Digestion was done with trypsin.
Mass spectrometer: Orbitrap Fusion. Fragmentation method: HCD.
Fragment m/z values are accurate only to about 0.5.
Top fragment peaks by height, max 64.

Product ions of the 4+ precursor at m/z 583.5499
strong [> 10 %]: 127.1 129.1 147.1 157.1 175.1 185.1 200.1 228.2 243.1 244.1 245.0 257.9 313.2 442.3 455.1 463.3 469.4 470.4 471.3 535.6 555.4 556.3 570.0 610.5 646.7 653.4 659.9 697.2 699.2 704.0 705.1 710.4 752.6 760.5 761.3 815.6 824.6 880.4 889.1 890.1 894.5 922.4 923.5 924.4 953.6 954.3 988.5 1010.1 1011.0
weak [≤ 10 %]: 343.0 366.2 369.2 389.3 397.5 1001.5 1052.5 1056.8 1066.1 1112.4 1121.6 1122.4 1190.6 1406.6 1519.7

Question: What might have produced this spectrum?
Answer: IAQLEEQLDTETKERQNASK
Certainty: 99%
Runners-up: n/a

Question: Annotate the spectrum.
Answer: 129.1 (y1-H2O), 147.1 (y1), 157.1 (a2), 185.1 (b2), 313.2 (b3), 397.5 (y10³⁺), 463.3 (b8²⁺), 555.4 (b5), 556.3 (b5 13C), 646.7 (y11²⁺), 704.0 (y12²⁺), 760.5 (y13²⁺), 824.6 (y14²⁺), 889.1 (y15²⁺), 953.6 (y16²⁺), 1010.1 (y17²⁺), 1190.6 (y10), 1406.6 (y12), 1519.7 (y13)

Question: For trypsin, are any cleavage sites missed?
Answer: The enzyme failed to cut after K13 and R15, giving a count of 2.